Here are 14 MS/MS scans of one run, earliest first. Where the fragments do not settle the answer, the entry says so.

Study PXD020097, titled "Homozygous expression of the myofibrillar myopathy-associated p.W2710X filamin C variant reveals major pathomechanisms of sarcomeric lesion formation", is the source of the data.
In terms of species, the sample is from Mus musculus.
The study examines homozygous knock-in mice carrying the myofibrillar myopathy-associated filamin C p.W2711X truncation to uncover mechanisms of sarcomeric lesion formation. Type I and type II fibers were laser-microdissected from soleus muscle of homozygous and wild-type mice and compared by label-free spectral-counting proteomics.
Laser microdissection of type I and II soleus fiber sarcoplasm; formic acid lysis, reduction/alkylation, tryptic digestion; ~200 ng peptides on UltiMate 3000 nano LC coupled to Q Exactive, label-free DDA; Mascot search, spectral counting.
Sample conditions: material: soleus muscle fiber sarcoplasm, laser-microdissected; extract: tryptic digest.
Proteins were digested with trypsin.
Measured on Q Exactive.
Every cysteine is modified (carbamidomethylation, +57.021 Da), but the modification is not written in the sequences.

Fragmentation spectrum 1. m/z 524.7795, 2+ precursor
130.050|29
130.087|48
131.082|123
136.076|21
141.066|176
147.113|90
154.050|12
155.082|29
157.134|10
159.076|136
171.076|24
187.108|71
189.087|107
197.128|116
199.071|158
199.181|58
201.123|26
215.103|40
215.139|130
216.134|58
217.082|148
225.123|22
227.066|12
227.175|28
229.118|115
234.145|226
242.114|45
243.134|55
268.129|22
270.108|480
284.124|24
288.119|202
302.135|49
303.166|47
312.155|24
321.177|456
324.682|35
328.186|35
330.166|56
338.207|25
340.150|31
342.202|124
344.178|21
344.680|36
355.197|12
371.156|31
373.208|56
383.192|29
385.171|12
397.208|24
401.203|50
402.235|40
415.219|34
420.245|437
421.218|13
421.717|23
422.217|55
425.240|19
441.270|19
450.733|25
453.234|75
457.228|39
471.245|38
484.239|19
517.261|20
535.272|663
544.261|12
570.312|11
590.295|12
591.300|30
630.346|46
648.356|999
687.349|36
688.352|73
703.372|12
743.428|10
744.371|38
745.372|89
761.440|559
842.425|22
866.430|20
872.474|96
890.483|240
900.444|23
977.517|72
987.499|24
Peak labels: 147.113 [y1 +K] | 234.145 [y2 +S] | 321.177 [y3 +S] | 420.245 [y4 +V] | 535.272 [y5 +D] | 648.356 [y6 +I] | 324.682 [y6++] | 761.440 [y7 +I] | 890.483 [y8 +E] | 977.517 [y9 +S] | 159.076 [b2 +AS] | 288.119 [b3 +E] | 401.203 [b4 +I] | 130.087 [y1-NH3] | 216.134 [y2-H2O] | 303.166 [y3-H2O] | 402.235 [y4-H2O] | 517.261 [y5-H2O] | 630.346 [y6-H2O] | 743.428 [y7-H2O] | 872.474 [y8-H2O] | 141.066 [b2-H2O] | 270.108 [b3-H2O] | 383.192 [b4-H2O] | 131.082 [a2] | 373.208 [a4] | 187.108 [internal VS] | 189.087 [internal SE-CO] | 199.071 [internal SE-H2O] | 199.181 [internal II-CO] | 201.123 [internal ID-CO] | 215.103 [internal DV] | 215.139 [internal EI-CO] | 217.082 [internal SE] | 225.123 [internal EI-H2O] | 227.175 [internal II] | 229.118 [internal ID] | 243.134 [internal EI] | 284.124 [internal DVS-H2O] | 302.135 [internal DVS] | 312.155 [internal SEI-H2O] | 328.186 [internal IDV] | 330.166 [internal SEI] | 342.202 [internal IID] | 415.219 [internal IDVS] | 441.270 [internal IIDV] | 471.245 [internal EIID]
Proposed peptide: ASEIIDVSSK, 99%
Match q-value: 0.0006

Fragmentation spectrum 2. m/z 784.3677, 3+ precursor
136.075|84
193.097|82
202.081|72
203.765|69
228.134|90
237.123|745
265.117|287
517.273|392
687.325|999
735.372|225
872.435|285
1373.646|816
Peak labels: 517.273 [y5] | 735.372 [y7 +AF] | 872.435 [y8 +H] | 1373.646 [y13] | 687.325 [y13++] | 265.117 [b2 +TY] | 237.123 [a2] | 202.081 [internal SN] | 228.134 [internal NL] | 136.075 [imm. Y]
Proposed peptide: TYADSNLNVPSSTEHAFPSSAR, 60%

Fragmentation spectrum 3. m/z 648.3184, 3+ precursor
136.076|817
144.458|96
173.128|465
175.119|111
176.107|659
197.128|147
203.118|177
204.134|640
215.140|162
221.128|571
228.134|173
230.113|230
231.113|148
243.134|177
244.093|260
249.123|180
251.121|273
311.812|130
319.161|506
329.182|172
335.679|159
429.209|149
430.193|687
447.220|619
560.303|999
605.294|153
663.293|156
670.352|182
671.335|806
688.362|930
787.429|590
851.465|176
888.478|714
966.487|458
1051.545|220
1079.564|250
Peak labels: 204.134 [y2 +GK] | 319.161 [y3 +D] | 447.220 [y4 +Q] | 560.303 [y5 +I] | 688.362 [y6 +Q] | 787.429 [y7 +V] | 888.478 [y8 +T] | 1051.545 [y9 +Y] | 249.123 [b2 +FT] | 605.294 [b5 +IEN] | 429.209 [y4-H2O] | 430.193 [y4-NH3] | 670.352 [y6-H2O] | 671.335 [y6-NH3] | 335.679 [y6-H2O++] | 231.113 [b2-H2O] | 221.128 [a2] | 197.128 [internal TI-H2O] | 215.140 [internal TI] | 228.134 [internal VQ] | 243.134 [internal IE] | 244.093 [internal EN] | 329.182 [internal TVQ] | 136.076 [imm. Y]
Proposed peptide: FTIENEGTYTVQIQDGK, 99%
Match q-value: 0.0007

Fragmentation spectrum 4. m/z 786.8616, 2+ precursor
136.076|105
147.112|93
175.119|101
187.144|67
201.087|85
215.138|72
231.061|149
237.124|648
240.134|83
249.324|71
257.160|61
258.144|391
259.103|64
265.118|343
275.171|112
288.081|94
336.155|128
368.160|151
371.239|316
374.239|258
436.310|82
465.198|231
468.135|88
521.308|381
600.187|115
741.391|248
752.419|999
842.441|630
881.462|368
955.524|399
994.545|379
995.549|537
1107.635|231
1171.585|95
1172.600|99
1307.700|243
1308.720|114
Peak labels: 147.112 [y1 +K] | 275.171 [y2 +Q] | 374.239 [y3 +V] | 521.308 [y4 +F] | 741.391 [y6 +GY] | 842.441 [y7 +T] | 955.524 [y8 +I] | 231.061 [b2 +DD] | 288.081 [b3 +G] | 257.160 [y2-H2O] | 258.144 [y2-NH3] | 600.187 [b6-H2O] | 259.103 [internal GNS] | 368.160 [internal GYF] | 136.076 [imm. Y]
Proposed peptide: DDGNSEITGYFVQK, 99%
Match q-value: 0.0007

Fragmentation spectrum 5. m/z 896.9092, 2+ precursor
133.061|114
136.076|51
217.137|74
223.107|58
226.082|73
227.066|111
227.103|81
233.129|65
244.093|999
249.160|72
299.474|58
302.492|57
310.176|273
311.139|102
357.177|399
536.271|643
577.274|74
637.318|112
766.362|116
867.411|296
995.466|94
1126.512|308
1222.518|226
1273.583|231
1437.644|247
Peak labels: 310.176 [y2 +YK] | 536.271 [y4 +PE] | 637.318 [y5 +T] | 766.362 [y6 +E] | 867.411 [y7 +T] | 995.466 [y8 +Q] | 1126.512 [y9 +M] | 1273.583 [y10 +F] | 244.093 [b2 +DQ] | 357.177 [b3 +I] | 226.082 [b2-H2O] | 227.066 [b2-NH3] | 227.103 [internal PE] | 311.139 [internal YF] | 136.076 [imm. Y]
Proposed peptide: DQIYFMQTETPEYK, 99%
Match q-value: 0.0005

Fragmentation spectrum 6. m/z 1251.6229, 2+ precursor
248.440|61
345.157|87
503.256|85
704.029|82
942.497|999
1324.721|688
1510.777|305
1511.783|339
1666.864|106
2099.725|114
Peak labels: 503.256 [y4] | 942.497 [y9] | 1324.721 [y13] | 1510.777 [y15 +GE] | 1666.864 [y17 +GV] | 345.157 [b3 +ICA] | 1511.783 [y15 M+1]
Proposed peptide: ICAFNTEGVGEPATIPGSVVAQER, 90%
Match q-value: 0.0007

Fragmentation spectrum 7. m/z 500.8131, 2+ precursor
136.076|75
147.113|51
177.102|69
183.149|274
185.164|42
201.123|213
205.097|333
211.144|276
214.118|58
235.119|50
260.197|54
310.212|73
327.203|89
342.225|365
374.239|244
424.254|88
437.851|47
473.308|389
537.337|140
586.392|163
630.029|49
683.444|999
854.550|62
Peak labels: 147.113 [y1 +K] | 260.197 [y2 +L] | 374.239 [y3 +N] | 473.308 [y4 +V] | 586.392 [y5 +I] | 683.444 [y6 +P] | 342.225 [y6++] | 205.097 [b2 +FG] | 177.102 [a2] | 183.149 [internal LP-CO] | 211.144 [internal LP] | 214.118 [internal VN] | 310.212 [internal PIV] | 327.203 [internal IVN] | 424.254 [internal PIVN] | 537.337 [internal PIVNL]
Proposed peptide: FGLPIVNLK, 99%
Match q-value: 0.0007

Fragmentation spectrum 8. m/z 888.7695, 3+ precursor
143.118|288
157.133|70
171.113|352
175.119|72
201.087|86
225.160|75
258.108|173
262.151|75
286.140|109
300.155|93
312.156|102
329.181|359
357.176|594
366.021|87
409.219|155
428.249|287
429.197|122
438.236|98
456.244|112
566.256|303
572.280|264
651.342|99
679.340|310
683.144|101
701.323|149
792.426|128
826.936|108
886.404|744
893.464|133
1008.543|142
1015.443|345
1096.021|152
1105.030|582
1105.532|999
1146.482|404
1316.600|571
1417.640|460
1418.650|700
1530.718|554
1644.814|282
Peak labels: 175.119 [y1 +R] | 409.219 [y3 +SF] | 572.280 [y4 +Y] | 701.323 [y5 +E] | 886.404 [y7 +GQ] | 1015.443 [y8 +E] | 1146.482 [y9 +M] | 1316.600 [y11 +GL] | 1417.640 [y12 +T] | 1530.718 [y13 +L] | 1105.030 [y19++] | 171.113 [b2 +VA] | 300.155 [b3 +E] | 357.176 [b4 +G] | 456.244 [b5 +V] | 1096.021 [y19-H2O++] | 438.236 [b5-H2O] | 143.118 [a2] | 329.181 [a4] | 428.249 [a5] | 201.087 [internal AE] | 258.108 [internal QE] | 286.140 [internal EGV] | 429.197 [internal PTTE] | 566.256 [internal PTTEH] | 679.340 [internal PTTEHL] | 1105.532 [y19++ M+1] | 1418.650 [y12 M+1]
Proposed peptide: VAEGVPTTEHLLTGLMEGQEYSFR, 99%
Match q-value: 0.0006

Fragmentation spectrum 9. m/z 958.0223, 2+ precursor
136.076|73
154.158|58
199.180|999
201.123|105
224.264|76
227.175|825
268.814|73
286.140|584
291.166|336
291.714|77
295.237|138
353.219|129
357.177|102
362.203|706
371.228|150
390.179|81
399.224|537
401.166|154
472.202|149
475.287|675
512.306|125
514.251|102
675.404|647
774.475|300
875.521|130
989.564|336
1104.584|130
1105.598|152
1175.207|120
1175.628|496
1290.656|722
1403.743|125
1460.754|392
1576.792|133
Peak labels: 291.166 [y3 +GSK] | 362.203 [y4 +A] | 475.287 [y5 +I] | 675.404 [y7 +TV] | 774.475 [y8 +V] | 875.521 [y9 +T] | 989.564 [y10 +N] | 1104.584 [y11 +D] | 1175.628 [y12 +A] | 1290.656 [y13 +D] | 1403.743 [y14 +L] | 1460.754 [y15 +G] | 227.175 [b2 +II] | 512.306 [b5 +LDG] | 199.180 [a2] | 201.123 [internal TV] | 286.140 [internal LDG] | 357.177 [internal GLDA] | 399.224 [internal ILDG] | 401.166 [internal DGLD]
Proposed peptide: IILDGLDADNTVTVIAGSK, 99%
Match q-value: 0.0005

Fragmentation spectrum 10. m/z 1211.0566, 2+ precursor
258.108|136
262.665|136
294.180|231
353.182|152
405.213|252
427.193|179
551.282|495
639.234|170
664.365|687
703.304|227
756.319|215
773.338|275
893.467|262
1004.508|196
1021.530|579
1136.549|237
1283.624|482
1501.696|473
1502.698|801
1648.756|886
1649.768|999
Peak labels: 294.180 [y2 +FK] | 551.282 [y4 +QE] | 664.365 [y5 +I] | 893.467 [y7 +TQ] | 1021.530 [y8 +Q] | 1136.549 [y9 +D] | 1283.624 [y10 +F] | 1501.696 [y12 +SM] | 1648.756 [y13 +F] | 773.338 [b9] | 405.213 [y3-H2O] | 1004.508 [y8-NH3] | 756.319 [b9-NH3] | 258.108 [internal QE] | 1502.698 [y12 M+1] | 1649.768 [y13 M+1]
Proposed peptide: AGAEGSSNVFSMFDQTQIQEFK, 90%
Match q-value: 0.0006

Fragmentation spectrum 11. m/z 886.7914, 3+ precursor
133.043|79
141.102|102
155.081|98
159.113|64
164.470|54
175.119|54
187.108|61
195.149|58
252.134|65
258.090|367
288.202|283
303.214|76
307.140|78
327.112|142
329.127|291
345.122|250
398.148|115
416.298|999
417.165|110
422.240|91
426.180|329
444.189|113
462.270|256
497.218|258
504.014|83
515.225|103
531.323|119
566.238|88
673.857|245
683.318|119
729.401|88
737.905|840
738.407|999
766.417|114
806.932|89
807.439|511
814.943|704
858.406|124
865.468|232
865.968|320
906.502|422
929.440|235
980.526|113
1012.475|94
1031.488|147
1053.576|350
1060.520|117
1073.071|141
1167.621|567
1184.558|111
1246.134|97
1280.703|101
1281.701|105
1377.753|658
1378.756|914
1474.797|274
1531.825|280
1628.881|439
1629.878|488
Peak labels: 303.214 [y2 +RK] | 416.298 [y3 +I] | 531.323 [y4 +D] | 807.439 [y6 +FE] | 906.502 [y7 +V] | 1053.576 [y8 +F] | 1167.621 [y9 +N] | 1280.703 [y10 +I] | 1377.753 [y11 +P] | 1474.797 [y12 +P] | 737.905 [y12++] | 1531.825 [y13 +G] | 766.417 [y13++] | 1628.881 [y14 +P] | 814.943 [y14++] | 865.468 [y15++ +T] | 329.127 [b3 +APC] | 515.225 [b5 +SV] | 929.440 [b9] | 1184.558 [b12 +TPG] | 729.401 [y12-NH3++] | 398.148 [b4-H2O] | 497.218 [b5-H2O] | 683.318 [b7-H2O] | 1012.475 [b10-H2O] | 141.102 [a2] | 155.081 [internal PG] | 159.113 [internal SV-CO] | 187.108 [internal SV] | 252.134 [internal PGP] | 258.090 [internal PC] | 327.112 [internal PCS-H2O] | 345.122 [internal PCS] | 422.240 [internal PPIN] | 444.189 [internal PCSV] | 462.270 [internal PGPPI] | 133.043 [imm. C(cam)] | 738.407 [y12++ M+1] | 865.968 [y15++ M+1] | 1281.701 [y10 M+1] | 1378.756 [y11 M+1] | 1629.878 [y14 M+1]
Proposed peptide: APCSVSVLDTPGPPINFVFEDIRK, 99%
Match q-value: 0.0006

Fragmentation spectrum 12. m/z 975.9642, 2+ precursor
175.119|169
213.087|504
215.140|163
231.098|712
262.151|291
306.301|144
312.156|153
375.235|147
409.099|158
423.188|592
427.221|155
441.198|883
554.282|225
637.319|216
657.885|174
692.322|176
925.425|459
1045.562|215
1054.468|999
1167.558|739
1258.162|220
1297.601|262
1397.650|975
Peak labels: 175.119 [y1 +R] | 262.151 [y2 +S] | 375.235 [y3 +I] | 925.425 [y7] | 1054.468 [y8 +E] | 1167.558 [y9 +I] | 1397.650 [y11 +TE] | 312.156 [b3 +(-17.03)-QVT] | 441.198 [b4 +E] | 554.282 [b5 +I] | 423.188 [b4-H2O] | 637.319 [b6-H2O] | 213.087 [internal TE-H2O] | 215.140 [internal IT] | 231.098 [internal TE]
Proposed peptide: (-17.03)-QVTEITEIEEEYEISR, 99%
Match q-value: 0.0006

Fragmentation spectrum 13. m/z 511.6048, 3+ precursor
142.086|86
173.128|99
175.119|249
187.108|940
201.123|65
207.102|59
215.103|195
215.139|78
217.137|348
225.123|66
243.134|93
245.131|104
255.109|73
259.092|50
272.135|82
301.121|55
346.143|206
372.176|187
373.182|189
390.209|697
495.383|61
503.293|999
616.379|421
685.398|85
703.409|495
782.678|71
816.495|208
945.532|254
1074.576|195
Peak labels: 175.119 [y1 +R] | 390.209 [y3 +TN] | 503.293 [y4 +L] | 616.379 [y5 +L] | 703.409 [y6 +S] | 816.495 [y7 +L] | 945.532 [y8 +E] | 1074.576 [y9 +E] | 215.103 [b2 +DV] | 346.143 [b3 +M] | 272.135 [y2-NH3] | 373.182 [y3-NH3] | 685.398 [y6-H2O] | 187.108 [a2] | 173.128 [internal LS-CO] | 201.123 [internal LS] | 215.139 [internal LT] | 217.137 [internal ML-CO] | 225.123 [internal LE-H2O] | 243.134 [internal LE] | 245.131 [internal ML] | 259.092 [internal EE] | 372.176 [internal LEE]
Proposed peptide: DVMLEELSLLTNR, 99%
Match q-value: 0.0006

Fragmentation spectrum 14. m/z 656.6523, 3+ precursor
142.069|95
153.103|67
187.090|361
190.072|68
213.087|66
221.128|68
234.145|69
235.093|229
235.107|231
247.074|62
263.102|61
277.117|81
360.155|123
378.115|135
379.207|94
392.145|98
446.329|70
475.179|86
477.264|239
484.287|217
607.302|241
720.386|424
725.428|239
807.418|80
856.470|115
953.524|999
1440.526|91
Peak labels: 234.145 [y2 +SK] | 484.287 [y4 +HI] | 725.428 [y6 +LQ] | 856.470 [y7 +M] | 953.524 [y8 +P] | 477.264 [y8++] | 378.115 [b3 +MMD] | 235.093 [a2] | 235.107 [internal DF-CO] | 247.074 [internal MD] | 263.102 [internal DF] | 277.117 [internal FE] | 379.207 [internal LQH] | 392.145 [internal DFE] | 607.302 [internal PMLQH] | 720.386 [internal PMLQHI]
Proposed peptide: MMDFETFLPMLQHISK, 90%
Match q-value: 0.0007